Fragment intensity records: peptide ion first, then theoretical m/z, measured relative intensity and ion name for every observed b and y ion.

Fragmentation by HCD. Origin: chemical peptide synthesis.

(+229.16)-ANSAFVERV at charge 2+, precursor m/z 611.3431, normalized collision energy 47
118.086 30 y1
274.187 270 y2
301.207 260 b1
403.230 100 y3
415.250 210 b2
502.282 559 b3
552.804 20 b8(2+)
573.319 999 b4
649.367 20 y5
720.388 569 b5
807.436 30 y7
819.456 80 b6
921.479 30 y8

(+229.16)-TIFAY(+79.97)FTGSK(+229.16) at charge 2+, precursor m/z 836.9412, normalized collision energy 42
331.218 999 b1
376.276 290 y1
444.302 569 b2
463.308 160 y2
520.329 350 y3
591.370 430 b3
621.377 240 y4
662.407 330 b4
768.445 170 y5
905.437 90 b5
1011.475 40 y6
1052.505 20 b6
1082.512 50 y7
1229.581 50 y8
1342.665 20 y9

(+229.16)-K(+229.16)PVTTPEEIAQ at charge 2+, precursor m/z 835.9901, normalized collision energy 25
218.114 20 y2
331.198 10 y3
493.326 70 b5(2+)
587.428 100 b1
606.374 80 b7(2+)
670.895 749 b8(2+)
686.336 50 y6
727.437 939 b9(2+)
762.956 999 b10(2+)
783.549 20 b3
884.597 30 b4
985.645 100 b5
1084.552 20 y10
1211.740 20 b7
1340.783 30 b8
1453.867 10 b9

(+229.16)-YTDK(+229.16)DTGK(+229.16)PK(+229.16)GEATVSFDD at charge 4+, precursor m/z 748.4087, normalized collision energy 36
134.045 330 y1
249.072 969 y2
393.234 250 b1
396.140 170 y3
483.172 30 y4
483.787 70 b4(2+)
494.281 100 b2
532.978 220 b8(3+)
541.300 999 b5(2+)
609.308 799 b3
684.415 150 b10(3+)
703.422 40 b11(3+)
746.436 569 b12(3+)
770.115 559 b13(3+)
798.964 190 b8(2+)
803.798 949 b14(3+)
836.821 450 b15(3+)
865.831 659 b16(3+)
953.197 80 b18(3+)
955.517 140 y14(2+)
1081.593 170 b5
1394.700 50 y11

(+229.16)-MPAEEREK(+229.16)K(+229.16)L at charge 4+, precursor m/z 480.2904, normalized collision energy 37
132.102 20 y1
361.211 490 b1
377.925 150 y5(3+)
420.940 999 y6(3+)
423.812 110 y3(2+)
458.263 40 b2
472.247 50 b6(2+)
477.267 30 b8(3+)
488.334 240 y4(2+)
489.360 90 y2
519.984 599 y9(3+)
529.301 230 b3
658.343 430 b4
730.945 20 y8(2+)
779.472 210 y9(2+)
787.386 40 b5

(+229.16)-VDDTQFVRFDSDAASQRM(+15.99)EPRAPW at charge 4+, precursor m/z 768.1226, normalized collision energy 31
559.292 666 b3
626.341 666 y5
708.346 666 y12(2+)
726.870 333 b10(2+)
815.383 666 b19(3+)
827.899 999 b12(2+)
837.733 666 y21(3+)

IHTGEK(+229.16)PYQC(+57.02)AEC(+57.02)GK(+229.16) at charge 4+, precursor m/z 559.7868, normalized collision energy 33
188.642 10 y1(2+)
217.152 30 y2(2+)
251.150 330 b2
297.168 290 y3(2+)
331.529 30 b7(3+)
352.198 70 b3
361.689 20 y4(2+)
376.276 200 y1
385.884 10 b8(3+)
428.570 50 b9(3+)
433.297 999 y2
448.264 619 b6(2+)
477.223 10 y6(2+)
481.913 80 b10(3+)
496.790 90 b7(2+)
505.592 30 b11(3+)
538.262 40 b5
548.607 20 b12(3+)
578.322 370 b8(2+)
593.328 979 y3
642.351 350 b9(2+)
671.310 20 y9(2+)
708.352 50 y14(3+)
722.370 549 y4
757.885 130 b11(2+)
793.408 80 y5
822.406 110 b12(2+)
895.520 40 b6
953.438 30 y6

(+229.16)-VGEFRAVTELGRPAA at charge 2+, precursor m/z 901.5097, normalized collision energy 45
161.092 90 y2
258.145 869 y3
329.239 639 b1
386.260 360 b2
414.246 60 y4
457.259 60 y9(2+)
471.267 80 y5
515.303 999 b3
584.352 310 y6
609.838 220 b9(2+)
662.371 340 b4
694.890 90 b11(2+)
713.394 90 y7
814.442 170 y8
818.472 110 b5
913.510 110 y9
984.547 100 y10
988.578 70 b7
1218.668 100 b9

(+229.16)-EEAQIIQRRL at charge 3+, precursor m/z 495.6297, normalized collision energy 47
132.102 80 y1
286.685 30 y4(2+)
288.203 110 y2
359.213 410 b1
488.255 999 b2
499.317 30 y8(2+)
559.292 619 b3
563.838 30 y9(2+)
685.447 40 y5
687.351 430 b4
800.435 60 b5

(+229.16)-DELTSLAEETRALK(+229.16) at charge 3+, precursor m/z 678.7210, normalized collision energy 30
345.197 220 b1
358.753 30 y4(2+)
376.276 280 y1
409.276 999 y5(2+)
473.798 320 y6(2+)
474.240 140 b2
489.360 140 y2
538.319 20 y7(2+)
560.397 220 y3
573.838 40 y8(2+)
587.324 80 b3
630.380 30 y9(2+)
673.896 80 y10(2+)
688.371 60 b4
724.420 110 y11(2+)
737.883 90 b11(2+)
773.402 20 b12(2+)
775.404 100 b5
780.962 110 y12(2+)
829.944 40 b13(2+)
845.483 100 y13(2+)
888.488 80 b6
959.525 80 b7
1088.567 80 b8
1217.610 80 b9